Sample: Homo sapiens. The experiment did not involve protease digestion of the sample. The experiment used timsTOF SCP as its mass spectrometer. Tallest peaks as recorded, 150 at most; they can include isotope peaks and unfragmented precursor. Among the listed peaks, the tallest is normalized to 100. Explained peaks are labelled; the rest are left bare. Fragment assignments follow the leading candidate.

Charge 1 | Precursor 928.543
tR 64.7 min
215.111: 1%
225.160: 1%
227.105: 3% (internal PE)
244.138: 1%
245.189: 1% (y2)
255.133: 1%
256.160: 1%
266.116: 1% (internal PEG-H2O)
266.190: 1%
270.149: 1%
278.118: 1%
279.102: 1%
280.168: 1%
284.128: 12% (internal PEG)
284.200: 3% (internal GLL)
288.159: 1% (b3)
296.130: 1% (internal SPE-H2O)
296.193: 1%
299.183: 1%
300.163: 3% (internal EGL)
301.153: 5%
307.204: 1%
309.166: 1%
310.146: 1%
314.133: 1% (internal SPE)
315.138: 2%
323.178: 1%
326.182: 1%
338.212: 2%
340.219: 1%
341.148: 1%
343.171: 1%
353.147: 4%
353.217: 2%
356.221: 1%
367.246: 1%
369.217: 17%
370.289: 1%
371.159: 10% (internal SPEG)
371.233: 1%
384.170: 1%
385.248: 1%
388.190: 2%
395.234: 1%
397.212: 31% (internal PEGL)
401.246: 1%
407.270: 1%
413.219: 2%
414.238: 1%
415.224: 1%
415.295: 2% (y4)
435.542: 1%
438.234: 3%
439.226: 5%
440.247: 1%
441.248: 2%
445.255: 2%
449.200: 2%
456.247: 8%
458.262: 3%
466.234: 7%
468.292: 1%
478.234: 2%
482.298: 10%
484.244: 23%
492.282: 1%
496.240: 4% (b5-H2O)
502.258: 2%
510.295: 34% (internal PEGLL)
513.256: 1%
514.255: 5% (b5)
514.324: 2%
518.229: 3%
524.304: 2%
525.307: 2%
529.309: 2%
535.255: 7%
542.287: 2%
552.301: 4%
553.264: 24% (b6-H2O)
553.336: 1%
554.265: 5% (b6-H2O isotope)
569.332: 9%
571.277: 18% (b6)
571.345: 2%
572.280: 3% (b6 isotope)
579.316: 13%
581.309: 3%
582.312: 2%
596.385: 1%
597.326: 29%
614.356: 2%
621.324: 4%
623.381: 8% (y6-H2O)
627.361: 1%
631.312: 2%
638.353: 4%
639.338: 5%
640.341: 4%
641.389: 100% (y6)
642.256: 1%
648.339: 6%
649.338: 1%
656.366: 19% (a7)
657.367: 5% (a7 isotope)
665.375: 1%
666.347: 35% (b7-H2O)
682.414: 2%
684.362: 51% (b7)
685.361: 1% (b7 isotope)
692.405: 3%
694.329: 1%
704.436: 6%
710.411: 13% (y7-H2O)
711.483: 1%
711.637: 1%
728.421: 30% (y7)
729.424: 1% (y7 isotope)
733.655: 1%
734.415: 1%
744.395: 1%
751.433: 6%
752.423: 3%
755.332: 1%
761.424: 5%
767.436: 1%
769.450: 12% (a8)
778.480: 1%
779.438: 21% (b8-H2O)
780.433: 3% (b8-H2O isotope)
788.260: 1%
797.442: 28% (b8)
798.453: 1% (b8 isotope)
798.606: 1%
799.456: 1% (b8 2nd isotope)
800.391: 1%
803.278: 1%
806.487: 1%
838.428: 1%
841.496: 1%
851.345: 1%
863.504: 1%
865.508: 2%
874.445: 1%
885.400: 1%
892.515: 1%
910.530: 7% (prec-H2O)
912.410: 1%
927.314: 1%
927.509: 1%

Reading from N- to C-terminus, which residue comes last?
That is leucine or isoleucine (L/I).

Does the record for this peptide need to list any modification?
Modifications to report: none.

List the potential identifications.
SLSPEGLLI
Estimated probability: 99%

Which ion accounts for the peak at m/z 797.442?
That peak, m/z 797.442, is b8: the first 8 residues (SLSPEGLL), charge 1+.